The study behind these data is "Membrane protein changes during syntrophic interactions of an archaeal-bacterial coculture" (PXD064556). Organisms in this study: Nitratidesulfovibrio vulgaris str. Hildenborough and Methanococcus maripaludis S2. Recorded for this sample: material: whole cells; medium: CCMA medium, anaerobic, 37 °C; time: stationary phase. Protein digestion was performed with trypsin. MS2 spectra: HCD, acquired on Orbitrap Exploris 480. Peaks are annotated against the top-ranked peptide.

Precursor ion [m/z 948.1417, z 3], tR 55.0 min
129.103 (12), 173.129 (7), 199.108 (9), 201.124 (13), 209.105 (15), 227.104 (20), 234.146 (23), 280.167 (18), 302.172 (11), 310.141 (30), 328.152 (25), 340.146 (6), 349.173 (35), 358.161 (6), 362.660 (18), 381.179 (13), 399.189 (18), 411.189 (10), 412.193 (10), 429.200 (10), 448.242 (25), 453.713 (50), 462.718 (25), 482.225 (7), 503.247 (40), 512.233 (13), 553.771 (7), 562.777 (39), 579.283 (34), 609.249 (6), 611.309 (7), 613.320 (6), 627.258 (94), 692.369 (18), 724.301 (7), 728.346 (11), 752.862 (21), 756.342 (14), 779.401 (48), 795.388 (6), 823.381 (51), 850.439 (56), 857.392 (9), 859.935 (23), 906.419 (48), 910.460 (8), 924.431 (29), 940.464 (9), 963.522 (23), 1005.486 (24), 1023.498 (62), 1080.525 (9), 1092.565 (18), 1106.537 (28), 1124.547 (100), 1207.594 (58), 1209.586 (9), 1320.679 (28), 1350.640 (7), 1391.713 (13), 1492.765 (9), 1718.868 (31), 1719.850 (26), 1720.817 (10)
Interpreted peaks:
234.146 → y_2
349.173 → y_3
448.242 → y_4
579.283 → y_5
692.369 → y_6
779.401 → y_7
850.439 → y_8
963.522 → y_9
1092.565 → y_10
1207.594 → y_11
1320.679 → y_12
1391.713 → y_13
1492.765 → y_14
1718.868 → y_16
859.935 → y_16^2+
910.460 → y_17^2+
209.105 → b_2
340.146 → b_3
512.233 → b_5
627.258 → b_6
362.660 → b_7^2+
823.381 → b_8
412.193 → b_8^2+
924.431 → b_9
462.718 → b_9^2+
1023.498 → b_10
1124.547 → b_11
562.777 → b_11^2+
611.309 → b_12^2+
1350.640 → b_13
129.103 → y_1-H2O
609.249 → b_6-H2O
906.419 → b_9-H2O
453.713 → b_9-H2O^2+
1005.486 → b_10-H2O
503.247 → b_10-H2O^2+
1106.537 → b_11-H2O
553.771 → b_11-H2O^2+
752.862 → b_15-H2O^2+
795.388 → a_8
173.129 → int. VT-CO
199.108 → int. TP
201.124 → int. VT
227.104 → int. PE
302.172 → int. TVT
310.141 → int. TPE-H2O
328.152 → int. TPE
358.161 → int. IDE
399.189 → int. PETA
429.200 → int. TPET
What it could be: {"HAMTADPVTVTPETAIDEIASLMVDSK": "very strong, 99%"}
Explained intensity: 89%; Backbone bonds with an ion: 23 of 26; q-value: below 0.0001; Protein match: CBS domain protein (DVU_1911, Q72AT0); Residues: 96-122; Organism: Nitratidesulfovibrio vulgaris; Precursor neutral mass: 2841.403 Da; Stretches of unproven order: H1-A2, T4-A5, S26-K27